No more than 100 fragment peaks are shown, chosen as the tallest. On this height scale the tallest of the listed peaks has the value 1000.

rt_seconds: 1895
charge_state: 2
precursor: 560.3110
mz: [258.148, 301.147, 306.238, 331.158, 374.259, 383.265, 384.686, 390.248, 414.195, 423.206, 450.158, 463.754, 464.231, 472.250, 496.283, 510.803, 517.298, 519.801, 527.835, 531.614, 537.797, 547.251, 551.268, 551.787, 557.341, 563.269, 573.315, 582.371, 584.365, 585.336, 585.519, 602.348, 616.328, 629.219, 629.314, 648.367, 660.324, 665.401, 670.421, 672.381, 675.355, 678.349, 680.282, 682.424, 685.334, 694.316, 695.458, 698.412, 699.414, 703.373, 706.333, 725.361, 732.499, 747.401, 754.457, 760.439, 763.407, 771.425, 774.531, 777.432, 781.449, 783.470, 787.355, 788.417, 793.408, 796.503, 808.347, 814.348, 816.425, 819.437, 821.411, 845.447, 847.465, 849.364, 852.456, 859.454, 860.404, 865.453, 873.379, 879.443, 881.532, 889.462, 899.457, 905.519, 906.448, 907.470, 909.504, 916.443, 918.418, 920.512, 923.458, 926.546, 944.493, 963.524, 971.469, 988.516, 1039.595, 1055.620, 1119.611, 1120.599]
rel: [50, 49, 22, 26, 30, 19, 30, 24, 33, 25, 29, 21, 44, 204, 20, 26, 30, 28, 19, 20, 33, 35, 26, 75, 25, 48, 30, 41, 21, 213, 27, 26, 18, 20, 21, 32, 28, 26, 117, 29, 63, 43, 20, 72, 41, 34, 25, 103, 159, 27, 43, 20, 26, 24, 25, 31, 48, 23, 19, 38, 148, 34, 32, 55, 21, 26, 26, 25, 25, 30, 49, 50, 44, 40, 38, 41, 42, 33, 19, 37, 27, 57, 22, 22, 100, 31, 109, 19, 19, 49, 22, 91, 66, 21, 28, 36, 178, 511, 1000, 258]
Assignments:
y5: 648.367
y6 +D: 763.407
y8 +VT: 963.524
b4: 472.250
b5 +I: 585.336
b6 +I: 698.412
b7 +M(ox): 845.447
y2-17: 258.148
b7-64: 781.449
a5: 557.341
a6: 670.421
precursor: 1119.611
Proposed sequence: RVTDIIM(ox)QK 0.90
Chemical formula: C47H86N14O15S
Precursor error: -3.9 ppm
Explained intensity: 34%
Bond coverage: 6 of 8
Protein's organism: Homo sapiens
Order not fixed by the main ion series: V2-T3, Q8-K9

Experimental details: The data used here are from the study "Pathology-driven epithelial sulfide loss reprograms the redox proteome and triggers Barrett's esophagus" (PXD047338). The sample originates from Homo sapiens. Recorded for this sample: material: esophageal biopsy. Digestion protease: trypsin. MS instrument: timsTOF Pro 2.